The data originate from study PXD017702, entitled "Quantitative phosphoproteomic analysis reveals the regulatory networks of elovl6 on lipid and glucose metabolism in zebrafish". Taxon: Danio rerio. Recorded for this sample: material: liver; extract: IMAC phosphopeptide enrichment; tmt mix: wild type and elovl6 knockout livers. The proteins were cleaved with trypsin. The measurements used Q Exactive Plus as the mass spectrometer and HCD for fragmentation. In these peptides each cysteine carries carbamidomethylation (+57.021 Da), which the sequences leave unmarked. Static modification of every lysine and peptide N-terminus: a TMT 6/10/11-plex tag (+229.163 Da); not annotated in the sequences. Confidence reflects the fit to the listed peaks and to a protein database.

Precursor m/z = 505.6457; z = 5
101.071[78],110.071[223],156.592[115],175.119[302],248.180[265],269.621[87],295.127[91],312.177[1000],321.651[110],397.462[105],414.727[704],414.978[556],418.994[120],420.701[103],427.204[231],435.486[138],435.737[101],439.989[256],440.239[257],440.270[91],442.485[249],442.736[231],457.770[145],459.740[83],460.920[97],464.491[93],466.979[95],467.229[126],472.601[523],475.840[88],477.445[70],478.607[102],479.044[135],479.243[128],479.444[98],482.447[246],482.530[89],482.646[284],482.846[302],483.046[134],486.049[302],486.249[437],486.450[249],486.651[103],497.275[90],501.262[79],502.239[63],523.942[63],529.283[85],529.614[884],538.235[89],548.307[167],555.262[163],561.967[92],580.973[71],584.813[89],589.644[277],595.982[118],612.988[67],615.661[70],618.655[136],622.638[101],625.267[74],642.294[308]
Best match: YKETDREHS[Phospho]PTSQDHR
Match probability: 0.95
Alternatives: none
Modifications: phosphorylation on S9 | Matched intensity: 35% | Cleavages seen: 9 of 15 | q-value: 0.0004 | Precursor neutral mass: 2523.192 Da
Peak identities: 175.119 = y1; 312.177 = y2; 156.592 = y2^2; 427.204 = y3; 555.262 = y4; 642.294 = y5; 321.651 = y5^2; 420.701 = y7^2; 440.270 = b3^2; 548.307 = b5^2; 460.920 = b7^3; 538.235 = y4-NH3; 269.621 = y4-NH3^2; 625.267 = y5-NH3; 486.049 = parent-H3PO4^5; 502.239 = parent-NH3^5; 101.071 = immonium Q; 110.071 = immonium H; 486.249 = parent-H3PO4^5 isotope; 486.450 = parent-H3PO4^5 2nd isotope; 486.651 = parent-H3PO4^5 3rd isotope